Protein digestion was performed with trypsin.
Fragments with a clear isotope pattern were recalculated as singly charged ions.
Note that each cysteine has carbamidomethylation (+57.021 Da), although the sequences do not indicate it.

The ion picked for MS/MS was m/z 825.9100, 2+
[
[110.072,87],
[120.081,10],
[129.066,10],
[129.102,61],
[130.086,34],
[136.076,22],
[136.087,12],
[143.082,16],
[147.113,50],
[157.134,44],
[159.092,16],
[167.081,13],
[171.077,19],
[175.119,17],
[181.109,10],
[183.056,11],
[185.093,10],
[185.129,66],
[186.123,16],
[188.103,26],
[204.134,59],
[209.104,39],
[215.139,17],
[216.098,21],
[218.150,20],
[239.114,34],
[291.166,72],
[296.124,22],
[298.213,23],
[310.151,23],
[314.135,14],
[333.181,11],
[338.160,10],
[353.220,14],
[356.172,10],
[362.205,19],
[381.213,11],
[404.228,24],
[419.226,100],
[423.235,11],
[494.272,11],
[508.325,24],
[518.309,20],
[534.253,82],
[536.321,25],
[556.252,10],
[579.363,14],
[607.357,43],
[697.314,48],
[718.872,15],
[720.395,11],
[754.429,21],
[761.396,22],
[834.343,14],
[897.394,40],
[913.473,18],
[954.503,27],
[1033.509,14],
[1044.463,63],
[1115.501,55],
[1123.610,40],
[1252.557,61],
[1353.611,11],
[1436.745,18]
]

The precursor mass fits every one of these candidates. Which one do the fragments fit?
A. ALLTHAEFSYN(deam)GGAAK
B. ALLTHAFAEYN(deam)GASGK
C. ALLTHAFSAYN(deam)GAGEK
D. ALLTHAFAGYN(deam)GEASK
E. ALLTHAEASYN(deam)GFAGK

ALLTHAFAEYN(deam)GASGK (B). How many b and y ions match? 10 for A, 18 for B, 12 for C, 11 for D and 11 for E.

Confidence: 99%
Marked peaks:
147.113  y1 +K
204.134  y2 +G
291.166  y3 +S
362.205  y4 +A
419.226  y5 +G
534.253  y6 +N(deam)
697.314  y7 +Y
897.394  y9 +AE
1044.463  y10 +F
1115.501  y11 +A
1252.557  y12 +H
1353.611  y13 +T
185.129  b2 +AL
298.213  b3 +L
536.321  b5 +TH
607.357  b6 +A
754.429  b7 +F
954.503  b9 +AE
129.102  y1-H2O
130.086  y1-NH3
186.123  y2-H2O
518.309  b5-H2O
404.228  b8-H2O++
157.134  a2
508.325  a5
579.363  a6
129.066  internal GA
181.109  internal HA-CO
209.104  internal HA
215.139  internal LT
216.098  internal GAS
239.114  internal TH
310.151  internal THA
356.172  internal HAF
423.235  internal LTHA
110.072  H immonium
120.081  F immonium
136.076  Y immonium